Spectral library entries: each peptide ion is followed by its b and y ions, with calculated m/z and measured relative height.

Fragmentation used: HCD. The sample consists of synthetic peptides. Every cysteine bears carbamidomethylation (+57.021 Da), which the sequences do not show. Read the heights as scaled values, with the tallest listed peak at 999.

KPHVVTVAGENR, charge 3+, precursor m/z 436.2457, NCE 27
[175.119, 30] (y(1))
[226.155, 40] (b(2))
[231.645, 20] (b(4)++)
[273.635, 100] (y(5)++)
[281.179, 60] (b(5)++)
[289.162, 150] (y(2))
[331.703, 150] (b(6)++)
[363.214, 40] (b(3))
[381.237, 80] (b(7)++)
[416.756, 50] (b(8)++)
[418.204, 90] (y(3))
[445.266, 20] (b(9)++)
[462.282, 110] (b(4))
[475.226, 749] (y(4))
[546.263, 999] (y(5))
[561.351, 120] (b(5))
[645.331, 150] (y(6))
[662.398, 290] (b(6))
[746.379, 150] (y(7))
[761.467, 160] (b(7))
[845.448, 20] (y(8))

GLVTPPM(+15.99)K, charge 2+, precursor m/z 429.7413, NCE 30
[147.113, 60] (y(1))
[171.113, 320] (b(2))
[244.631, 100] (y(4)++)
[270.181, 110] (b(3))
[294.148, 30] (y(2))
[295.154, 10] (y(5)++)
[371.229, 60] (b(4))
[391.201, 220] (y(3))
[488.254, 999] (y(4))
[589.301, 400] (y(5))
[688.370, 180] (y(6))

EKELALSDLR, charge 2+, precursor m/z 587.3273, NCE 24
[175.119, 90] (y(1))
[258.145, 200] (b(2))
[288.203, 290] (y(2))
[387.187, 360] (b(3))
[403.230, 110] (y(3))
[490.262, 539] (y(4))
[500.271, 170] (b(4))
[522.806, 300] (y(9)++)
[571.309, 140] (b(5))
[603.346, 779] (y(5))
[674.383, 889] (y(6))
[684.393, 120] (b(6))
[771.425, 20] (b(7))
[787.467, 649] (y(7))
[886.452, 140] (b(8))
[916.510, 999] (y(8))
[999.536, 10] (b(9))

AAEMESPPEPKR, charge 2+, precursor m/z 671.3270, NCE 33
[143.081, 260] (b(2))
[175.119, 100] (y(1))
[272.124, 450] (b(3))
[362.211, 190] (y(6)++)
[400.267, 230] (y(3))
[403.165, 80] (b(4))
[405.727, 70] (y(7)++)
[470.248, 10] (y(8)++)
[529.309, 20] (y(4))
[532.207, 60] (b(5))
[535.769, 80] (y(9)++)
[600.290, 60] (y(10)++)
[619.239, 40] (b(6))
[626.362, 200] (y(5))
[635.808, 30] (y(11)++)
[723.415, 999] (y(6))
[810.447, 679] (y(7))
[939.489, 390] (y(8))
[942.387, 20] (b(9))
[1070.530, 240] (y(9))
[1199.573, 50] (y(10))

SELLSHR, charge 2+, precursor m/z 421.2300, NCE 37
[175.119, 889] (y(1))
[217.082, 999] (b(2))
[256.651, 60] (y(4)++)
[312.178, 180] (y(2))
[330.166, 60] (b(3))
[399.210, 879] (y(3))
[512.294, 919] (y(4))
[625.378, 719] (y(5))
[754.421, 30] (y(6))

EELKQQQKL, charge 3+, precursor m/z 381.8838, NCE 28
[132.102, 150] (y(1))
[259.092, 50] (b(2))
[260.197, 280] (y(2))
[322.690, 20] (y(5)++)
[386.737, 999] (y(6)++)
[388.255, 110] (y(3))
[443.279, 729] (y(7)++)
[506.775, 50] (b(8)++)
[507.801, 60] (y(8)++)
[516.314, 80] (y(4))
[644.373, 220] (y(5))
[772.468, 90] (y(6))

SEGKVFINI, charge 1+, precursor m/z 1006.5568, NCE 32
[217.082, 140] (b(2))
[246.145, 130] (y(2))
[274.103, 50] (b(3))
[402.198, 450] (b(4))
[501.267, 999] (b(5))
[648.335, 689] (b(6))
[761.419, 529] (b(7))
[790.482, 80] (y(7))
[875.462, 100] (b(8))

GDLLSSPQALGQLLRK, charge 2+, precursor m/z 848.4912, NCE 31
[147.113, 50] (y(1))
[173.056, 10] (b(2))
[286.140, 519] (b(3))
[303.214, 70] (y(2))
[399.224, 130] (b(4))
[416.298, 50] (y(3))
[486.256, 80] (b(5))
[529.382, 60] (y(4))
[562.351, 400] (y(10)++)
[573.288, 70] (b(6))
[605.867, 230] (y(11)++)
[649.383, 300] (y(12)++)
[705.925, 230] (y(13)++)
[714.462, 300] (y(6))
[762.467, 300] (y(14)++)
[827.546, 140] (y(7))
[898.583, 140] (y(8))
[982.520, 20] (b(10))
[1026.642, 70] (y(9))
[1123.695, 999] (y(10))
[1210.727, 320] (y(11))
[1297.759, 559] (y(12))
[1410.843, 80] (y(13))

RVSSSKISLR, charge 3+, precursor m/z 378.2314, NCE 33
[175.119, 729] (y(1))
[256.177, 50] (b(2))
[288.203, 140] (y(2))
[343.209, 90] (b(3))
[375.235, 999] (y(3))
[379.730, 50] (b(7)++)
[430.241, 180] (b(4))
[488.319, 859] (y(4))
[517.273, 350] (b(5))
[616.414, 100] (y(5))
[645.368, 340] (b(6))
[703.446, 30] (y(6))

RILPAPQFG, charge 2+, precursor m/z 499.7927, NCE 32
[223.108, 290] (y(2))
[240.668, 20] (b(4)++)
[270.192, 20] (b(2))
[324.713, 20] (b(6)++)
[383.277, 150] (b(3))
[448.219, 90] (y(4))
[462.277, 20] (b(8)++)
[480.329, 20] (b(4))
[551.366, 999] (b(5))
[648.419, 20] (b(6))
[776.478, 470] (b(7))